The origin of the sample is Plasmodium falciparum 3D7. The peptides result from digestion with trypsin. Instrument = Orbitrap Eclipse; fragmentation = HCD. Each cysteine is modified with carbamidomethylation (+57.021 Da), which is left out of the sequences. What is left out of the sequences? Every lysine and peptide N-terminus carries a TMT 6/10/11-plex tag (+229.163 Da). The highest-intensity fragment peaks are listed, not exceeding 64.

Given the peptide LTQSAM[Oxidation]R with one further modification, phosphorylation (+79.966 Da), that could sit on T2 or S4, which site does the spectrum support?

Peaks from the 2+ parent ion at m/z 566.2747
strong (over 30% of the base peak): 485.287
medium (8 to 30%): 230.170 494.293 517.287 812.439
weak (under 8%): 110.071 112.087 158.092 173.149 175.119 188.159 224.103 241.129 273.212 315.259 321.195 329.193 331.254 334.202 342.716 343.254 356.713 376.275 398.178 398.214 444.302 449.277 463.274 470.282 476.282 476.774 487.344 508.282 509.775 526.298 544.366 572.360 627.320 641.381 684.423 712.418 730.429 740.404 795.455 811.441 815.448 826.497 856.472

The ions b2 at 444.302 and b3 at 572.360 fit S4 and not T2. The modification resides on S4; written in full, LTQS[Phospho]AM[Oxidation]R.

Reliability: 99%
Annotation: 230.17 whole tag; 517.29 prec-H3PO4++; 175.12 y1; 712.42 b5-H3PO4; 343.25 b1; 444.30 b2; 641.38 b4-H3PO4; 315.26 a1; 572.36 b3; 158.09 y1-NH3; 329.19 y3-CH4SO; 112.09 immonium R-NH3; 544.37 a3